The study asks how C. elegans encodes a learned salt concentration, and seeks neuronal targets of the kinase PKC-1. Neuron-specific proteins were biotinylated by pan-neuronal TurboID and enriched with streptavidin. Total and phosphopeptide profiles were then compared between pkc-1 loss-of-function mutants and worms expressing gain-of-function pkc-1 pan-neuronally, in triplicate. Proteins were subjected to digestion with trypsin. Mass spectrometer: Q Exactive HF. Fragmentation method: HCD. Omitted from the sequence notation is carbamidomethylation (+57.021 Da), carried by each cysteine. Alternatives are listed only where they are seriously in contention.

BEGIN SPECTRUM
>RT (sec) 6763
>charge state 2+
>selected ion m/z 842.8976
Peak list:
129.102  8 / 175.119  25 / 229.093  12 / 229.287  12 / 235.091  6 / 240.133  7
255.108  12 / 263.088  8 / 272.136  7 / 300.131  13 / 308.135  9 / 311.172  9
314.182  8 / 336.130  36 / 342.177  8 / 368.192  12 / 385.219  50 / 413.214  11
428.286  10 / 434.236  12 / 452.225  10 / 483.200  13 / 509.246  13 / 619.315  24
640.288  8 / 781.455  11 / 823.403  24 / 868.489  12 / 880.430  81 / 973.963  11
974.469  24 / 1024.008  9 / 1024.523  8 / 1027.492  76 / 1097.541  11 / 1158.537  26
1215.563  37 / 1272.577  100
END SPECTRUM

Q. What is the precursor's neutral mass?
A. It comes to 1683.781 Da, via (m/z − 1.00728) × 2.

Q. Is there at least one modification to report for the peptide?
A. Nope.

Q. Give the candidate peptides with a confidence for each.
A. AGGGGLGGMFGGFGQSTAR, probability 99%

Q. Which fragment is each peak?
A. y1 at 175.119 | y4 at 434.236 | y6 at 619.315 | y8 at 823.403 | y9 at 880.430 | y10 at 1027.492 | y11 at 1158.537 | y12 at 1215.563 | y13 at 1272.577 | b5 at 300.131 | b6 at 413.214 | b7-H2O at 452.225 | b8-H2O at 509.246 | b9-H2O at 640.288 | a5 at 272.136 | a6 at 385.219 | int(GGGG) at 229.093